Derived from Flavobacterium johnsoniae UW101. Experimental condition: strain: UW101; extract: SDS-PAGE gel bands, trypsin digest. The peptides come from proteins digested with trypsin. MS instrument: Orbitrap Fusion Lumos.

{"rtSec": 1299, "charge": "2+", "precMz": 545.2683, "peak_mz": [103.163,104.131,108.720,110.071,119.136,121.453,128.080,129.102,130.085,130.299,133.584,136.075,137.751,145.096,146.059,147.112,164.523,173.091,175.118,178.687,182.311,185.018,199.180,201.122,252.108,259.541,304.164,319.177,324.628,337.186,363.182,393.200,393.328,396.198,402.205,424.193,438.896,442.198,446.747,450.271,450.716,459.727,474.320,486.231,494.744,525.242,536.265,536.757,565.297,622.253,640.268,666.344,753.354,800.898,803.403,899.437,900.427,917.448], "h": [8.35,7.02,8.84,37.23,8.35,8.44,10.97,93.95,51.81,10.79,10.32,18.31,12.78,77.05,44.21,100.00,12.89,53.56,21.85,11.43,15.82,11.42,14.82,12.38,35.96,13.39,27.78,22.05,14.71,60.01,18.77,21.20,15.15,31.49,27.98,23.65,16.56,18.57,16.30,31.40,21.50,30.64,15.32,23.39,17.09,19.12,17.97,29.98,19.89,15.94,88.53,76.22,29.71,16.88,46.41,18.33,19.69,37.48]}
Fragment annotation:
mz,ion
147.112,y1 +K
337.186,y2 +W[Trp->Kynurenin]
450.271,y3 +I
565.297,y4 +D
666.344,y5 +T
803.403,y6 +H
402.205,y6++
917.448,y7 +N
494.744,y8++ +A
173.091,b2 +TA
424.193,b4 +NH
525.242,b5 +T
640.268,b6 +D
753.354,b7 +I
129.102,y1-H2O
130.085,y1-NH3
319.177,y2-H2O
393.200,y6-H2O++
899.437,y7-H2O
900.427,y7-NH3
450.716,y7-NH3++
486.231,y8-NH3++
622.253,b6-H2O
145.096,a2
396.198,a4
536.265,precursor-H2O++
536.757,precursor-NH3++
252.108,internal NH
304.164,internal IW[Trp->Kynurenin]
110.071,Imm-H
Proposed peptides: {"TANHTDIW[Trp->Kynurenin]K": "90%"}
Modifications: oxidation to kynurenine on W8; Molecular formula: C47H72N14O16; Explained intensity: 73%; Order taken from the database: none